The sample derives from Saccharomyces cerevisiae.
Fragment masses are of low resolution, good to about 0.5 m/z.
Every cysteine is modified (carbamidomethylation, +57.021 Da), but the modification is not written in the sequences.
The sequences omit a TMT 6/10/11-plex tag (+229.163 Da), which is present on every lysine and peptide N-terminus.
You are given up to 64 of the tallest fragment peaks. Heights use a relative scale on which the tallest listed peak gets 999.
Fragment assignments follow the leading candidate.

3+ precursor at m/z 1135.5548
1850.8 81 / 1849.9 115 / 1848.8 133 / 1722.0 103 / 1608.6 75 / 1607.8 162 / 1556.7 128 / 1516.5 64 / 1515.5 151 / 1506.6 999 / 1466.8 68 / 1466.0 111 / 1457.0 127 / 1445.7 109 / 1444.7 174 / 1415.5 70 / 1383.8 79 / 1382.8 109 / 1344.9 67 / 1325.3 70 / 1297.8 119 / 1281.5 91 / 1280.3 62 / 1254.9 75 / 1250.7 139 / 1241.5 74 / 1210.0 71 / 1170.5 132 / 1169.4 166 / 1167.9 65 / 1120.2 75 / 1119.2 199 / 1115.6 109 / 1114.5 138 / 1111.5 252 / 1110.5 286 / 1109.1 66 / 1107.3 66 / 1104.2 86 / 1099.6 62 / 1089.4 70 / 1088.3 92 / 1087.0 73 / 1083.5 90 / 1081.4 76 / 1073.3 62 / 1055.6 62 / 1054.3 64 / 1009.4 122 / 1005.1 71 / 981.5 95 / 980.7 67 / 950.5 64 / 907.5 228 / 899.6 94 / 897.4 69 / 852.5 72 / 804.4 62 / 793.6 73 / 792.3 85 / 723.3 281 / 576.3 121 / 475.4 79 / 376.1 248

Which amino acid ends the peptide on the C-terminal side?
That is lysine (K).

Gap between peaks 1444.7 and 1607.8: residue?
The observed gap, 163.1, agrees with the residue mass of tyrosine (Y), 163.1.

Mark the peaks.
y_1 at 376.1; y_2 at 475.4; y_3 at 576.3; y_5 at 792.3; y_6 at 907.5; y_8 at 1169.4; y_11 at 1556.7; y_13^2+ at 899.6; y_14^2+ at 981.5; y_25^2+ at 1506.6; b_7 at 897.4; b_9 at 1110.5; b_11 at 1281.5; b_12 at 1444.7; b_13 at 1607.8; b_13^2+ at 804.4; b_15 at 1848.8; b_16^2+ at 1005.1; b_24^2+ at 1466.0; b_25^2+ at 1515.5; y_24^2+ or b_24-H2O^2+ at 1457.0; b_9 13C at 1111.5; y_8 13C at 1170.5; b_12 13C at 1445.7; b_13 13C at 1608.6; b_15 13C at 1849.9

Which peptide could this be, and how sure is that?
YVAGGGYNVGNYYLQCVQDFDSETVK
Match confidence: high

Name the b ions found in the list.
b7, b9, b11, b12, b13, b15, b16, b24 and b25.